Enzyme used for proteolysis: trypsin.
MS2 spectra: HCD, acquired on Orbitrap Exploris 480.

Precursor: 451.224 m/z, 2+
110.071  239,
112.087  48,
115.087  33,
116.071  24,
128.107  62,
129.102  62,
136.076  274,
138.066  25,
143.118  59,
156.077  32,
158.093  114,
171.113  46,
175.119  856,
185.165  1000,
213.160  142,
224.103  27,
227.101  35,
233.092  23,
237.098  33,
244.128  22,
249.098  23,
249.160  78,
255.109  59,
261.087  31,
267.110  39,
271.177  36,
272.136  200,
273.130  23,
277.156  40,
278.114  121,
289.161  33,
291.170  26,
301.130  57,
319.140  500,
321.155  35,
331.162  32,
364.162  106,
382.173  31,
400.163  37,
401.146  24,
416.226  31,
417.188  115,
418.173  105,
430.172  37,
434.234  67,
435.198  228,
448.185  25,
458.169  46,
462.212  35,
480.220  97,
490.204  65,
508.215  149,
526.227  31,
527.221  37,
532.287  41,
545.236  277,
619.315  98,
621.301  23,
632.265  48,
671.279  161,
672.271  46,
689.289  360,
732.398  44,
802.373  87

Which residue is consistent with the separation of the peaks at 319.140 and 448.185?
With a residue mass of 129.043, glutamate (E) matches the gap of 129.045.

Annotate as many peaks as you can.
- y2, 319.140
- y3, 448.185
- y4, 545.236
- y5, 632.265
- y6, 689.289
- y7, 802.373
- b2, 213.160
- y2-H2O, 301.130
- y3-H2O, 430.172
- y4-H2O, 527.221
- y6-H2O, 671.279
- a2, 185.165
- int IG-CO, 143.118
- int IG, 171.113
- int PE, 227.101
- int EH-H2O, 249.098
- int EH, 267.110
- int PEH, 364.162
- H immonium, 110.071
- Y immonium, 136.076

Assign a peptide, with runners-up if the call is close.
VIGSPEHY
Estimated confidence: 99%

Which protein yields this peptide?
Low molecular mass lipoprotein 3 (LP3, Q00802), residues 242 to 249; the same sequence is also encoded elsewhere (other genes: 6).

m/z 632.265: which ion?
mz=632.265; ion=y5; description=the last 5 residues (SPEHY), charge 1+

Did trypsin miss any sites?
Missed sites: 0.